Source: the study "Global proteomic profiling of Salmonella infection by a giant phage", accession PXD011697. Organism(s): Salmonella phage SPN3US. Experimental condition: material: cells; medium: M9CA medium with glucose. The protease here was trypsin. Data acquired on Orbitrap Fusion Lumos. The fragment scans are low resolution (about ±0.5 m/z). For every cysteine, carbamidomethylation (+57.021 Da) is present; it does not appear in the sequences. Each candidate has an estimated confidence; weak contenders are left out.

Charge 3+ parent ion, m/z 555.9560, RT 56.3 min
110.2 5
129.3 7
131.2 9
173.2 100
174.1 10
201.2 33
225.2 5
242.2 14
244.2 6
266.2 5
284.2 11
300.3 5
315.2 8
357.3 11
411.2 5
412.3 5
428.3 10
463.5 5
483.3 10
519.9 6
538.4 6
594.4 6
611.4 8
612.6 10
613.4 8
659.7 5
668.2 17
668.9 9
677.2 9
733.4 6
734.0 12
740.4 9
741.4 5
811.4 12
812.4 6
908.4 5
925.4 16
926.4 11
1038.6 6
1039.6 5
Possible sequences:
  TVLQDALNAEQAQHK - 0.99
Mods: none
Molecular formula: C70H116N22O25
Theoretical neutral mass: 1664.8482 Da
Error: -1.2 ppm
Bond coverage: 10 of 14
Measured neutral mass: 1664.846 Da
Assignments:
284.2	y2
483.3	y4
242.2	y4^2
611.4	y5
740.4	y6
811.4	y7
925.4	y8
463.5	y8^2
1038.6	y9
612.6	y11^2
677.2	y12^2
733.4	y13^2
201.2	b2
428.3	b8^2
266.2	y2-H2O
594.4	y5-NH3
173.2	a2
110.2	immonium H
812.4	y7 iso1